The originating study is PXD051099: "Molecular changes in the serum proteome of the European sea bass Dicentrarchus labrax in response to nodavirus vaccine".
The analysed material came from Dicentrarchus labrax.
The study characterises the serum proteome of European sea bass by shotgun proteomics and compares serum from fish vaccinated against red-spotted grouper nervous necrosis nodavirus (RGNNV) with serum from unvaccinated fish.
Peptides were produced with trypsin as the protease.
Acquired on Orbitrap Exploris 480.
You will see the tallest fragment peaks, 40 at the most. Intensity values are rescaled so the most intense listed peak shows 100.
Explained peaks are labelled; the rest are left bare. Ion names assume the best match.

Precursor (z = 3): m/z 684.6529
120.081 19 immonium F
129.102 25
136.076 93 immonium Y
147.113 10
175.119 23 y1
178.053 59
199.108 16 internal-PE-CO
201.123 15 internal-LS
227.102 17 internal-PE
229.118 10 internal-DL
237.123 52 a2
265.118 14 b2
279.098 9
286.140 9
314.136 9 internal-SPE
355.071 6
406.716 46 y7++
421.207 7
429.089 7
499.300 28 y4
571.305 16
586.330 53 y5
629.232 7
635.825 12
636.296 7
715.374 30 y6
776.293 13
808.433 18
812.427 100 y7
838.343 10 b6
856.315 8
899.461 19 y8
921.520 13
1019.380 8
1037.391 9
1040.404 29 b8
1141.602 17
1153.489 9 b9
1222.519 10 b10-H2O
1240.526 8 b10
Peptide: TYFSHW(ox)SDLSPESPQVR (confidence 60%); alternatively TYFSH(ox)WSDLSPESPQVR (confidence 10%)